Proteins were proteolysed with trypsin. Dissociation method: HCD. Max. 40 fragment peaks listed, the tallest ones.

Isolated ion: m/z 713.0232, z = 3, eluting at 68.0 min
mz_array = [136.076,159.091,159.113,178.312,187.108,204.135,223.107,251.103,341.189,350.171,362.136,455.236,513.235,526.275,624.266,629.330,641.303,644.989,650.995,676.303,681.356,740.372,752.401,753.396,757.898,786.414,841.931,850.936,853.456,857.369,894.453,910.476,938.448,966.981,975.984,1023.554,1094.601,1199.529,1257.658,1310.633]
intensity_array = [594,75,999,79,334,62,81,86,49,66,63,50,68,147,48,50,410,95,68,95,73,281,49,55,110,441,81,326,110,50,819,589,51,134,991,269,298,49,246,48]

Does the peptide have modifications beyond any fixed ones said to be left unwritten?
Yes. What should be reported: deamidation on N16.

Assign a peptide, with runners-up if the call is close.
SVYSEGGSLYALGLVN[Deamidated]ANHGK - confident, 98%

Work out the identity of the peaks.
159.113 a2 | 975.984 y19(2+) | 894.453 y18(2+) | 136.076 Imm-Y | 910.476 y9 | 786.414 y16(2+) | 641.303 y6 | 187.108 b2 | 850.936 y17(2+) | 1094.601 y11 | 740.372 y7 | 1023.554 y10 | 1257.658 y12 | 526.275 y5 | 966.981 y19-H2O(2+) | 853.456 y8 | 757.898 y15(2+) | 251.103 int YS | 223.107 int YS-CO | 841.931 y17-H2O(2+) | 650.995 y19(3+) | 350.171 b3 | 204.135 y2 | 455.236 y4 | 629.330 y12(2+) | 341.189 y3 | 624.266 y6-NH3